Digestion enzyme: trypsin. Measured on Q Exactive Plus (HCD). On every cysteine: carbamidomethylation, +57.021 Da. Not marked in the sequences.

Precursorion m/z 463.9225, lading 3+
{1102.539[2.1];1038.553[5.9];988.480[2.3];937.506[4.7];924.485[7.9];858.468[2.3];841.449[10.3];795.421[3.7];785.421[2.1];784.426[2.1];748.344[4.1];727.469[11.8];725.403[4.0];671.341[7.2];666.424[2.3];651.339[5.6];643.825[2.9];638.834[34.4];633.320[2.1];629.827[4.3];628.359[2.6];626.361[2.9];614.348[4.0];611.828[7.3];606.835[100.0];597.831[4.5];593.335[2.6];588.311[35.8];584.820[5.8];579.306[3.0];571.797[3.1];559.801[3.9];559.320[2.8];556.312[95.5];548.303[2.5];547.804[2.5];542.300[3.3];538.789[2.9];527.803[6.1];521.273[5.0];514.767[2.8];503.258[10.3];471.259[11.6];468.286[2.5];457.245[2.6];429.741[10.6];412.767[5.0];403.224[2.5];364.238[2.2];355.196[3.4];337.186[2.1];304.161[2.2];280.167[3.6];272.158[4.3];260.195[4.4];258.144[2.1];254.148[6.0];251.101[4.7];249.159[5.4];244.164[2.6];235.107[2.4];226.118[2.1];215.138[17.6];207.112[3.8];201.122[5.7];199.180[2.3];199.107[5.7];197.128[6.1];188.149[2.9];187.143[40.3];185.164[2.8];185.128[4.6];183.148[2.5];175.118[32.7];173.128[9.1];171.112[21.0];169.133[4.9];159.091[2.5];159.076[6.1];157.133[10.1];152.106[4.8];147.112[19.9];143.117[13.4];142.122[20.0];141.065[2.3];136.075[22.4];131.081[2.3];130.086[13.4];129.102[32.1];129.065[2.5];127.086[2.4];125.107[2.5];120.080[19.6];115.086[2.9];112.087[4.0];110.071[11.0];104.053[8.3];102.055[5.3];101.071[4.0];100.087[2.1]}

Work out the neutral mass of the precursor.
1388.746 Da, obtained as 3 × (m/z − 1.00728).

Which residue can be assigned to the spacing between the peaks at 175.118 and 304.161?
The separation is 129.043, consistent with glutamate (E) at residue mass 129.043.

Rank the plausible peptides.
ITGLM[Oxidation]GIERVER (0.99)

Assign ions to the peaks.
606.835  y11-CH4SO^2+
556.312  y10-CH4SO^2+
187.143  a2
588.311  y10^2+
638.834  y11^2+
175.118  y1
215.138  b2
471.259  y8-CH4SO^2+
429.741  y7^2+
503.258  y8^2+
841.449  y7-NH3
104.053  imm. M
671.341  y5-NH3
527.803  y9-CH4SO^2+
197.128  b2-H2O
254.148  b3-H2O
102.055  imm. E
272.158  b3
629.827  y11-H2O^2+
112.087  imm. R-NH3
559.801  y9^2+
280.167  y4^2+
542.300  y4-NH3
579.306  y10-H2O^2+
244.164  a3
403.224  y3
988.480  y8-NH3
858.468  y7
304.161  y2
784.426  y6-NH3

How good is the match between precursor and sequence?
Taking 463.9221 as the calculated m/z, the error equals +0.8 ppm.